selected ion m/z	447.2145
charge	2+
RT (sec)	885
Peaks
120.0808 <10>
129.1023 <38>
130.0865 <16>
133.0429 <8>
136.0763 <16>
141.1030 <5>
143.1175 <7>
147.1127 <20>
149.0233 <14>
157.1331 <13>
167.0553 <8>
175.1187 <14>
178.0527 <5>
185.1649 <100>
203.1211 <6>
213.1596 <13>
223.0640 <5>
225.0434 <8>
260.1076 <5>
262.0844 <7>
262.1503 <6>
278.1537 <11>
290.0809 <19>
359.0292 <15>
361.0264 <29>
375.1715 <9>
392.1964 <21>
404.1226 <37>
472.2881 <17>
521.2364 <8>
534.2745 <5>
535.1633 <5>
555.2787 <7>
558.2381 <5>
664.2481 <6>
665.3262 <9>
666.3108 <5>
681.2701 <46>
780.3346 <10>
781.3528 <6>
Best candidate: LVC(cam)ENMK
Certainty: almost certain
Modifications: carbamidomethylation on C3; Chemical formula: C36H64N10O12S2; Precursor error: -0.2 ppm; Matched intensity: 64%; Bonds covered: 6 of 6; Neutral mass: 892.414 Da
Peaks accounted for:
129.1023 → y1-H2O
130.0865 → y1-NH3
133.0429 → immonium C(cam)
147.1127 → y1
185.1649 → a2
213.1596 → b2
260.1076 → int(VC(cam))
262.0844 → int(C(cam)E-CO)
278.1537 → y2
290.0809 → int(C(cam)E)
375.1715 → y3-NH3
392.1964 → y3
404.1226 → int(C(cam)EN)
521.2364 → y4
535.1633 → int(C(cam)ENM)
664.2481 → y5-NH3
681.2701 → y5
780.3346 → y6

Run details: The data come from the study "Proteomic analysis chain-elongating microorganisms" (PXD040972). The protease here was trypsin. Data were collected with HCD fragmentation on Q Exactive.